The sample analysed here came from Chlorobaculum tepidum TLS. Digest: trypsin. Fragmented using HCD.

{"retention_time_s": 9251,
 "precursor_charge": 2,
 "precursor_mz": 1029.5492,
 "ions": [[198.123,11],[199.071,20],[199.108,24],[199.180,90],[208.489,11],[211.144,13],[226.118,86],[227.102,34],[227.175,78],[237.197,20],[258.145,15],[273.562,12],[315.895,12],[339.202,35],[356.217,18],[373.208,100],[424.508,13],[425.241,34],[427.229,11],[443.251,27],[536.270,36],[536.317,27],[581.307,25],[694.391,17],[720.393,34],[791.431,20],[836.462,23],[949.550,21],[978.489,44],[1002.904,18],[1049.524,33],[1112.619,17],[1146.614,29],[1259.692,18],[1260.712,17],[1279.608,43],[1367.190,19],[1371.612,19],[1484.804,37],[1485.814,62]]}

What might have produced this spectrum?
IIESMPQLGGQLAALYPEK
How sure: 99%

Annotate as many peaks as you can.
- 373.208: y3
- 536.270: y4
- 720.393: y6
- 791.431: y7
- 1146.614: y11
- 1259.692: y12
- 694.391: y13^2
- 1484.804: y14
- 227.175: b2
- 356.217: b3
- 443.251: b4
- 258.145: y2-18
- 425.241: b4-18
- 199.180: a2
- 198.123: int. PQ-28
- 199.108: int. PE-28
- 226.118: int. PQ
- 227.102: int. PE
- 339.202: int. PQL
- 581.307: int. PQLGGQ
- 1485.814: y14 iso1

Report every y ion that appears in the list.
y3, y4, y6, y7, y11, y12, y13 and y14.

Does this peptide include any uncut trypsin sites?
Count: 0.

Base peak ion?
m/z 373.208 = y3; the last 3 residues (PEK), charge 1+.